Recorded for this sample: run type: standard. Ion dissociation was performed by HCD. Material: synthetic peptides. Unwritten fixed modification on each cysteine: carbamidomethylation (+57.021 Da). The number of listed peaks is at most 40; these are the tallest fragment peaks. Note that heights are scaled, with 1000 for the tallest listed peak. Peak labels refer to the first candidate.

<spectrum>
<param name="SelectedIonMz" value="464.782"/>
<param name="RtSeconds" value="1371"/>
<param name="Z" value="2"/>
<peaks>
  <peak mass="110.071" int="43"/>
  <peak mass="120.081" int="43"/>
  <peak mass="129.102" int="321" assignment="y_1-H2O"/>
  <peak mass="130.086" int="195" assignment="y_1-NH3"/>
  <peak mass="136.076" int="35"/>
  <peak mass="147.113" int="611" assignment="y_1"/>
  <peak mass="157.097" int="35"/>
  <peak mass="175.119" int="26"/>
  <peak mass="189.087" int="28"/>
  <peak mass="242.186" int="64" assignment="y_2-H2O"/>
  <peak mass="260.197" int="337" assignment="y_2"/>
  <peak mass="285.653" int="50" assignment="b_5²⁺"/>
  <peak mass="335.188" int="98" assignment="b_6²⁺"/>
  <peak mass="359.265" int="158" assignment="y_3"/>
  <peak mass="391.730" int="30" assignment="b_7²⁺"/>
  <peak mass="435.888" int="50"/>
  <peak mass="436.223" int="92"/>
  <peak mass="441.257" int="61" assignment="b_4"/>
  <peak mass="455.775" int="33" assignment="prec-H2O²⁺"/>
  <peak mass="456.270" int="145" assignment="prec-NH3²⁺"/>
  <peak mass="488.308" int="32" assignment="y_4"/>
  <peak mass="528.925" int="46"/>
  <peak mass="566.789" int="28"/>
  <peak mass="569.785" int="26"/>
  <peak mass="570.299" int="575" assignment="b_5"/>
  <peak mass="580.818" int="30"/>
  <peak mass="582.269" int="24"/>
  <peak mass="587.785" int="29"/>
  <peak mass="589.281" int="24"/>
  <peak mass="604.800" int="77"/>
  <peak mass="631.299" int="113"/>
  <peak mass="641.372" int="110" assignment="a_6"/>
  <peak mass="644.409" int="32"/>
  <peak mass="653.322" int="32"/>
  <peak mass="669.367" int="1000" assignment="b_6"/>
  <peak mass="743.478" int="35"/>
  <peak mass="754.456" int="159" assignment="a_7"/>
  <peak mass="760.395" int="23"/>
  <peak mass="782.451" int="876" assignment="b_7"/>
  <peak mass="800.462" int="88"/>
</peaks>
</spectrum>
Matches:
- RNAVEVLK (95%)
PTMs: none | Elemental formula: C40H73N13O12 | Share of listed intensity explained: 83% | Measured neutral mass: 927.549 Da